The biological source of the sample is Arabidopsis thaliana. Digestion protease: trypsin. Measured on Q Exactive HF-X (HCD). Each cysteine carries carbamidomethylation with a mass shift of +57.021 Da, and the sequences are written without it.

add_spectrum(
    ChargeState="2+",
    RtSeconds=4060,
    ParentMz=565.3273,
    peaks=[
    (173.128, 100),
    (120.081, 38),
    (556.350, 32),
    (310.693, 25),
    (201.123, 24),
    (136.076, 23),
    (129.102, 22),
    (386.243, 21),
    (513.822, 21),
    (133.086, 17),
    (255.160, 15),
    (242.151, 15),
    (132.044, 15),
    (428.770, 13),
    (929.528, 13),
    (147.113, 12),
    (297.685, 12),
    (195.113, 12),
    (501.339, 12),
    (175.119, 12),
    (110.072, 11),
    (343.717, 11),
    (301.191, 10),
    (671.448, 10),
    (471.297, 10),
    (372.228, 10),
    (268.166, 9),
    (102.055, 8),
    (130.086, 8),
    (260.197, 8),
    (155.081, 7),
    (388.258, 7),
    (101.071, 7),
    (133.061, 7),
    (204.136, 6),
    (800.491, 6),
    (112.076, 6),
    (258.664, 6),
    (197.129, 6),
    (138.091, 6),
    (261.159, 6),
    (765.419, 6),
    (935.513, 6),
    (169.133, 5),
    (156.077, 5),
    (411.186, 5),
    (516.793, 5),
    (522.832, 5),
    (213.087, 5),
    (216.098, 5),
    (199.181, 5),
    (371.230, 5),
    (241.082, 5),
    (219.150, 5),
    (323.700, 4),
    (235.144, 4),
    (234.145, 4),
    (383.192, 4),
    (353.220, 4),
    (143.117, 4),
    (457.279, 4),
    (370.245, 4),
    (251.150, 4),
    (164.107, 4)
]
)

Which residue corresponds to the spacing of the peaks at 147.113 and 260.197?
Gap: 113.084 | Match: leucine or isoleucine (L/I) | Residue mass: 113.084

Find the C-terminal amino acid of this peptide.
Lysine [K].

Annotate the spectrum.
y1 (147.11) | y2 (260.20) | y3 (388.26) | y4 (501.34) | y6 (671.45) | y7 (800.49) | y8 (929.53) | b2 (201.12) | y1-H2O (129.10) | y1-NH3 (130.09) | y3-H2O (370.25) | y3-NH3 (371.23) | a2 (173.13) | imm Q (101.07) | imm E (102.06)

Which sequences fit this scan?
SIEEGLLQLK
Probability: 99%